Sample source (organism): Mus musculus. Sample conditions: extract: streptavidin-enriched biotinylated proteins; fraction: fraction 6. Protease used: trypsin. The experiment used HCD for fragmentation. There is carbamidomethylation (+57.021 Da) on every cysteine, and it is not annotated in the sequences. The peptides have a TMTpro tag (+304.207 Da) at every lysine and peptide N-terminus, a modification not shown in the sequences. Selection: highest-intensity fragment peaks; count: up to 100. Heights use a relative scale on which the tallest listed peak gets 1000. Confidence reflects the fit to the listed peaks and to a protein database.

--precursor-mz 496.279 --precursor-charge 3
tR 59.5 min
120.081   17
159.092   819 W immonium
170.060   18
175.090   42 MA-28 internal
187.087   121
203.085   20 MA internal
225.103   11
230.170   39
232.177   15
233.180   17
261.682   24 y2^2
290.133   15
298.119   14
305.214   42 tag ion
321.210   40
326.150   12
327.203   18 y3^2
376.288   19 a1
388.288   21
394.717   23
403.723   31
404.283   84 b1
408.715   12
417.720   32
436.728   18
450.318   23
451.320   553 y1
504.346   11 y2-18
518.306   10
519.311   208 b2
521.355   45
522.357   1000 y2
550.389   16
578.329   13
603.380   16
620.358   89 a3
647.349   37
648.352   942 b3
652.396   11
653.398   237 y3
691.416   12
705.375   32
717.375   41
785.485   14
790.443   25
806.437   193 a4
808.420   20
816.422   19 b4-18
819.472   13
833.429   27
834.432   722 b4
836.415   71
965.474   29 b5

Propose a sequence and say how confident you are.
VDEWMAK
Confidence: 99%

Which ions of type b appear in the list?
b1, b2, b3, b4 and b5.

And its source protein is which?
ERI1 exoribonuclease 3 (Eri3, Q8C460), residues 224 to 230.